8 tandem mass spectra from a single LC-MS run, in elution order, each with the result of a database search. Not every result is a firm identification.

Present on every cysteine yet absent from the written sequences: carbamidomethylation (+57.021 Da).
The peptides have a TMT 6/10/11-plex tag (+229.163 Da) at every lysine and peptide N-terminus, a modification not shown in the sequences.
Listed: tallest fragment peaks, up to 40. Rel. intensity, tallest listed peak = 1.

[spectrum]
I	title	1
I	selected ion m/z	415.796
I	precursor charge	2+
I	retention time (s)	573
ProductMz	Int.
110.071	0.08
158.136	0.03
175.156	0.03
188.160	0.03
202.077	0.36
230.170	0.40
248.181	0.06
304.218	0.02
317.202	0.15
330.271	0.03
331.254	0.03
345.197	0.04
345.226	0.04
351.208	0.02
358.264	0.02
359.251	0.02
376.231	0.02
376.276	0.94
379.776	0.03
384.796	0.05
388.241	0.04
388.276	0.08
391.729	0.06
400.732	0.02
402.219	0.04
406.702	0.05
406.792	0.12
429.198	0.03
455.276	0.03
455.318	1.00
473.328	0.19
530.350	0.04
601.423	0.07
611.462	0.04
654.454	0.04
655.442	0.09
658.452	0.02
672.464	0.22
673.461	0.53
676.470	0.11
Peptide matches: unidentified
Measured neutral mass: 829.577 Da

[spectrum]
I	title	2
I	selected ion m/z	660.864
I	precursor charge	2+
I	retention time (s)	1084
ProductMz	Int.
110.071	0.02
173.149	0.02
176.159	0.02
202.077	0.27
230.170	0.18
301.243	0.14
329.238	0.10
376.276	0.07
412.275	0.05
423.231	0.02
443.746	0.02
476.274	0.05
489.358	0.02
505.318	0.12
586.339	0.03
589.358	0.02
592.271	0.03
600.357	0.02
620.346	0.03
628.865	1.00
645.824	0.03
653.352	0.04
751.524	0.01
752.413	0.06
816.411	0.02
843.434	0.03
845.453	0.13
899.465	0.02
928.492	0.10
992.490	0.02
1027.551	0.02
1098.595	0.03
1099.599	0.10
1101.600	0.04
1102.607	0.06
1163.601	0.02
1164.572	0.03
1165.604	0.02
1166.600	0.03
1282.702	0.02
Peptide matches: {"VM[+15.9949]PQDEK": 0.80}
Measured neutral mass: 1319.713 Da
Ions assigned: 628.865 = prec-CH4SO^2, 230.170 = whole tag, 301.243 = a1, 845.453 = y5, 505.318 = y2, 329.238 = b1, 928.492 = y6-CH4SO, 376.276 = y1, 752.413 = b5-CH4SO, 476.274 = b2, 412.275 = b2-CH4SO, 620.346 = y3, 992.490 = y6, 816.411 = b5, 423.231 = y5^2

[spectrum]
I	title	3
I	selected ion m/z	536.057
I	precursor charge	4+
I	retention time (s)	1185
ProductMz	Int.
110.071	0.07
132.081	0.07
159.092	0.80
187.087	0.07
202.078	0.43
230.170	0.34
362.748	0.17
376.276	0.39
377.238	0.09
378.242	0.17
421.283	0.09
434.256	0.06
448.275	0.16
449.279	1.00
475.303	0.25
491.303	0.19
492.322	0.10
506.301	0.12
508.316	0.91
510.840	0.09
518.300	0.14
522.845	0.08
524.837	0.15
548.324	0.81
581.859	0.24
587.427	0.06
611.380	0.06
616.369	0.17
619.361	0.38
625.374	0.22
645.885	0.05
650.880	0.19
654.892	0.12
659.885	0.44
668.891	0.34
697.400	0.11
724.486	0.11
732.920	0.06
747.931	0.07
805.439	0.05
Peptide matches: {"KHPQVNSSWAGDK": 0.99}
Chemical formula: C87[13C]12H156N23[15N]3O26; Intensity explained: 55%; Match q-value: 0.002; Measured neutral mass: 2140.199 Da
Ions assigned: 548.324 = y3, 159.092 = W immonium, 659.885 = b8-H2O^2, 376.276 = y1, 619.361 = y4, 668.891 = b8^2, 230.170 = whole tag, 475.303 = b4^2, 581.859 = b6^2, 625.374 = b7^2, 491.303 = y2, 362.748 = b2^2, 616.369 = b7-H2O^2, 524.837 = b5^2, 724.486 = b2, 110.071 = H immonium, 587.427 = b1, 805.439 = y5

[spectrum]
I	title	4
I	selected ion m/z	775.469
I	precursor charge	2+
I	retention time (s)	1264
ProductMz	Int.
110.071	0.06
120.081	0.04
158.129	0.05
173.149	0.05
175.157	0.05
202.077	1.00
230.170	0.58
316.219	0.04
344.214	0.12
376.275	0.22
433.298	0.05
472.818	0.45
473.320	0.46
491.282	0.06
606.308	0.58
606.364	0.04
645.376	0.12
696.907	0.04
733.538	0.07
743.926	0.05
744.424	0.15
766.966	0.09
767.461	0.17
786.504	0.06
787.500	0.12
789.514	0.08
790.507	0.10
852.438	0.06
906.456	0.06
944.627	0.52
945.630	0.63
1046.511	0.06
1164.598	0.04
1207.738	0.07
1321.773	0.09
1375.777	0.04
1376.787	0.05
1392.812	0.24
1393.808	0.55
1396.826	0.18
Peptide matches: {"NFDPNKK": 0.55}
Measured neutral mass: 1548.923 Da
Ions assigned: 606.308 = b3, 230.170 = whole tag, 944.627 = y4, 473.320 = y4^2 iso1, 472.818 = y4^2, 376.275 = y1, 344.214 = b1, 733.538 = y2, 491.282 = b2, 120.081 = F immonium, 316.219 = a1

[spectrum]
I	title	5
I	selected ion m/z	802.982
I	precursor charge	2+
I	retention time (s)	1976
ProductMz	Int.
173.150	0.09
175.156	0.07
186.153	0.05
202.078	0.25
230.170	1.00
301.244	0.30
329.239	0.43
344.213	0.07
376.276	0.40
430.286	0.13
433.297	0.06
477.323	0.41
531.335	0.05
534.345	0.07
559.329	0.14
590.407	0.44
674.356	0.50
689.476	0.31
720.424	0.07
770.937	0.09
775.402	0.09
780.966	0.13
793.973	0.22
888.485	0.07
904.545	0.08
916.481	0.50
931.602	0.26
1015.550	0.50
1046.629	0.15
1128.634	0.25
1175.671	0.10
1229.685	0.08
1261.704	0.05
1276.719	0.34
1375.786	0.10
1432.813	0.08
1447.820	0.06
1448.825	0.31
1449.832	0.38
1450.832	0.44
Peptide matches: {"VTEEEVVLTK": 0.85}
Chemical formula: C66[13C]8H127N13[15N]2O23; Intensity explained: 64%; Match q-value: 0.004; Measured neutral mass: 1603.949 Da
Ions assigned: 230.170 = whole tag, 916.481 = b6, 1015.550 = b7, 590.407 = y3, 329.239 = b1, 477.323 = y2, 376.276 = y1, 1276.719 = y9, 689.476 = y4, 301.244 = a1, 1128.634 = b8, 793.973 = prec-H2O^2, 1046.629 = y7, 559.329 = b3, 430.286 = b2, 1175.671 = y8, 1229.685 = b9, 888.485 = a6, 531.335 = a3

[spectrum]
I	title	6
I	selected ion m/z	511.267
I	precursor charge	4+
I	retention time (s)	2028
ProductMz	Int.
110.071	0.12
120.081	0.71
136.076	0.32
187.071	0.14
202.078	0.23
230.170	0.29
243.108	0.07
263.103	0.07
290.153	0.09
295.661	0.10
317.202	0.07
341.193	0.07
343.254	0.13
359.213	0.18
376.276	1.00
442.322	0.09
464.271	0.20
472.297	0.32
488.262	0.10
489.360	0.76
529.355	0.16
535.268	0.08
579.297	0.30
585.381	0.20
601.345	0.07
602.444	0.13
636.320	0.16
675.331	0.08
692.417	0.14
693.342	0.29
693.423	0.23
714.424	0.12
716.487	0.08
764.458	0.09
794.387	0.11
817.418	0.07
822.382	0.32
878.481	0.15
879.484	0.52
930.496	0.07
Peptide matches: {"SFDGGEFDNQNLIK": 0.90}
Chemical formula: C85[13C]8H142N20[15N]2O29; Intensity explained: 57%; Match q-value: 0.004; Measured neutral mass: 2041.039 Da
Ions assigned: 376.276 = y1, 489.360 = y2, 120.081 = F immonium, 822.382 = b6, 579.297 = b3, 230.170 = whole tag, 693.342 = b5, 464.271 = b2, 636.320 = b4, 187.071 = internal-GE, 602.444 = y3, 794.387 = a6, 716.487 = y4, 675.331 = b5-H2O, 317.202 = b1, 263.103 = internal-FD, 243.108 = internal-NQ

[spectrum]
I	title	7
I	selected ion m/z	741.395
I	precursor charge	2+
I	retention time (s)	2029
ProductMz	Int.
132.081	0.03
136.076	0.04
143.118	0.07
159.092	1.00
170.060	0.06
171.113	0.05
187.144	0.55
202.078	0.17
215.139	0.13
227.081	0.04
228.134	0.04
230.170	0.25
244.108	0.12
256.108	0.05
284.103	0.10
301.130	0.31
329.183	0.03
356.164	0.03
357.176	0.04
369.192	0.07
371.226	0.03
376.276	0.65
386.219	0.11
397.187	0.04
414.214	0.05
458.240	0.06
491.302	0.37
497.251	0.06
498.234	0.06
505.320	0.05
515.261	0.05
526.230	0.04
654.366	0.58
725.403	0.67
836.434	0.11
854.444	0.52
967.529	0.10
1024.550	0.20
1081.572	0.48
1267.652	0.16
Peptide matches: unknown
Measured neutral mass: 1480.775 Da

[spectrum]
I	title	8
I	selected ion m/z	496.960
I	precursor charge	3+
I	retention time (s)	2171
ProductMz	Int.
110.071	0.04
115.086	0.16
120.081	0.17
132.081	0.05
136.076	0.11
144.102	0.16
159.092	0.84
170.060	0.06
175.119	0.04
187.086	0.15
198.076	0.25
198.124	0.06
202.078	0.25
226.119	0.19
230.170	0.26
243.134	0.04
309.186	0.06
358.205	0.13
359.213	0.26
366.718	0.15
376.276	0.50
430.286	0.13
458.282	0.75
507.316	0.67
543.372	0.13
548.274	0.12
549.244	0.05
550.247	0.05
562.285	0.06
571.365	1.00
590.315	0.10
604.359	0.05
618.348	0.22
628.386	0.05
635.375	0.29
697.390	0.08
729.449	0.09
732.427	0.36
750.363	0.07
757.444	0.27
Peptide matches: {"EVLWPQMK": 0.50, "EVIWPQMK": 0.50}
Measured neutral mass: 1487.858 Da
Ions assigned (best match): 571.365 = b3, 159.092 = W immonium, 458.282 = b2, 507.316 = y2, 376.276 = y1, 732.427 = y4, 635.375 = y3, 757.444 = b4, 359.213 = b1, 230.170 = whole tag, 618.348 = y3-NH3, 226.119 = internal-PQ, 366.718 = y4^2, 430.286 = a2, 358.205 = y4-NH3^2, 543.372 = a3, 729.449 = a4, 198.124 = internal-PQ-CO

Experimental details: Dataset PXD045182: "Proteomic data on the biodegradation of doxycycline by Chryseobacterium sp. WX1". Origin (species): Chryseobacterium sp. P567. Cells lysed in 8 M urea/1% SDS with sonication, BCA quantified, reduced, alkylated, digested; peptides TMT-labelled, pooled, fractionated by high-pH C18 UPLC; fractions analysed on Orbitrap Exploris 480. Sample details: strain: WX1; material: cells; time: 24 h; medium: doxycycline degradation medium. The protease here was trypsin. Instrument used: Orbitrap Exploris 480. Fragmentation used: HCD.